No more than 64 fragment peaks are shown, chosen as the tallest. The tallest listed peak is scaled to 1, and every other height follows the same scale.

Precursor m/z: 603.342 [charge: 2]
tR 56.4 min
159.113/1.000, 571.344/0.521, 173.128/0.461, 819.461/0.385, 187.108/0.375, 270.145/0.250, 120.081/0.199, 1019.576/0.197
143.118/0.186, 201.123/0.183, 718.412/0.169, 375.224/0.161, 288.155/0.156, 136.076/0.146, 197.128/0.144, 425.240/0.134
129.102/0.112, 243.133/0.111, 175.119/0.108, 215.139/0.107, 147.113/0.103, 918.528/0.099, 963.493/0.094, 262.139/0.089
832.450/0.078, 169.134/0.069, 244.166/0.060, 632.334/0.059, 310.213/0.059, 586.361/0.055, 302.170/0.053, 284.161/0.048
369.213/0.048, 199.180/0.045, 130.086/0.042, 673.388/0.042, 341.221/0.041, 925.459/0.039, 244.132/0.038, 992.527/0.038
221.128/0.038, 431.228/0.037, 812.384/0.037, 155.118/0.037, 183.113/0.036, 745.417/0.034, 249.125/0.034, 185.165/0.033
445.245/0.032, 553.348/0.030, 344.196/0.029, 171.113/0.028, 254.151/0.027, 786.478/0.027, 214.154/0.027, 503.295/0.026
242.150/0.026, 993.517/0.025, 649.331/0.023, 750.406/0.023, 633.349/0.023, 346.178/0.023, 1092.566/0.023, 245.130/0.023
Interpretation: SVTVTFPVLDK (confident, 99%)
Calculated mass: 1204.6703 Da; Matched intensity: 76%; Bond coverage: 8 of 10; Measured neutral mass: 1204.669 Da
Assignments:
159.113/1.000 (a2), 571.344/0.521 (y5), 173.128/0.461 (int(VT-CO)), 819.461/0.385 (y7), 187.108/0.375 (b2), 270.145/0.250 (b3-H2O), 120.081/0.199 (immonium F), 1019.576/0.197 (y9)
143.118/0.186 (none), 201.123/0.183 (int(VT)), 718.412/0.169 (y6), 375.224/0.161 (y3), 288.155/0.156 (b3), 136.076/0.146 (none), 197.128/0.144 (int(PV)), 425.240/0.134 (int(PVLD))
129.102/0.112 (y1-H2O), 243.133/0.111 (none), 175.119/0.108 (none), 215.139/0.107 (none), 147.113/0.103 (y1), 918.528/0.099 (y8), 963.493/0.094 (none), 262.139/0.089 (y2)
832.450/0.078 (none), 169.134/0.069 (int(PV-CO)), 244.166/0.060 (none), 632.334/0.059 (none), 310.213/0.059 (int(PVL)), 586.361/0.055 (none), 302.170/0.053 (int(TVT)), 284.161/0.048 (int(TVT-H2O))
369.213/0.048 (b4-H2O), 199.180/0.045 (none), 130.086/0.042 (y1-NH3), 673.388/0.042 (none), 341.221/0.041 (none), 925.459/0.039 (none), 244.132/0.038 (y2-H2O), 992.527/0.038 (none)
221.128/0.038 (int(TF-CO)), 431.228/0.037 (none), 812.384/0.037 (none), 155.118/0.037 (none), 183.113/0.036 (int(VT-H2O)), 745.417/0.034 (none), 249.125/0.034 (int(TF)), 185.165/0.033 (none)
445.245/0.032 (int(VTFP)), 553.348/0.030 (none), 344.196/0.029 (int(FPV)), 171.113/0.028 (none), 254.151/0.027 (none), 786.478/0.027 (none), 214.154/0.027 (none), 503.295/0.026 (none)
242.150/0.026 (none), 993.517/0.025 (none), 649.331/0.023 (none), 750.406/0.023 (none), 633.349/0.023 (none), 346.178/0.023 (int(TFP)), 1092.566/0.023 (none), 245.130/0.023 (int(FP))

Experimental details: Recorded for this sample: organism: Metallosphaera javensis; material: whole cells; treatment: none (host monoculture). Peptides were produced with trypsin as the protease. Acquisition: HCD on Orbitrap Exploris 480.